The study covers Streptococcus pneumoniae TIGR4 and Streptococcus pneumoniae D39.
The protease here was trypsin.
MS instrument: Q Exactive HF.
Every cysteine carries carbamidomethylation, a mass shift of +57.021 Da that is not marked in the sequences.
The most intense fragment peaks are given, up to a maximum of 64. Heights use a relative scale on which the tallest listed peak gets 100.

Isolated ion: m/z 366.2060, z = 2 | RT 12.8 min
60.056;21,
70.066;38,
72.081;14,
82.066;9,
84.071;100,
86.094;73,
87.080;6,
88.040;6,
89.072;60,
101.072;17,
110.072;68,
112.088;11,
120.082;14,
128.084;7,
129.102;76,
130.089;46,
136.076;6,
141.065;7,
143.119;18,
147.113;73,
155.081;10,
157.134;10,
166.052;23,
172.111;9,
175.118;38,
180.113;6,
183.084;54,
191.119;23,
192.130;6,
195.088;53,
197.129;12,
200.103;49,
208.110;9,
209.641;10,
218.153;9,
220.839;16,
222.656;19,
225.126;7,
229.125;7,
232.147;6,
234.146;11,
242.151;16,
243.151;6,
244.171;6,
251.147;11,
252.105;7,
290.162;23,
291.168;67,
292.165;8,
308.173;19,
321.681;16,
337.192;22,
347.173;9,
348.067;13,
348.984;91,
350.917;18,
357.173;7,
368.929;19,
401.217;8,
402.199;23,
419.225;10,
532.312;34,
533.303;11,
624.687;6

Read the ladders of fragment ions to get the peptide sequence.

Precursor record: m/z 366.2060 | charge 2+ | neutral mass 730.397 Da.

y ladder as read from the C-terminus, with water plus a proton (19.018) as the base:
y1 147.113: +128.095 = K
y2 234.146: +87.033 = S
y3 291.168: +57.022 = G
y4 419.225: +128.057 = Q
y5 532.312: +113.087 = L/I
Subtracting the last y ion from MH+: 199.09 = a gap that could be A + Q

So far the sequence reads [199.09]LQGSK, with masses in place of the unread parts. Each L may be isoleucine.

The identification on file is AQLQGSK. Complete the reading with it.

AQ accounts for the 199.09 gap (calc. 199.096).
Total: 730.397 Da calculated, 730.397 Da from the precursor.

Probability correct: 99%
Fragment ions:
y1 147.113
y2 234.146
y3 291.168
y4 419.225
y5 532.312
b2 200.103
y1-H2O 129.102
y4-H2O 401.217
y4-NH3 402.199
y6-H2O^2 321.681
a2 172.111
immonium L/I 86.094
immonium Q 101.072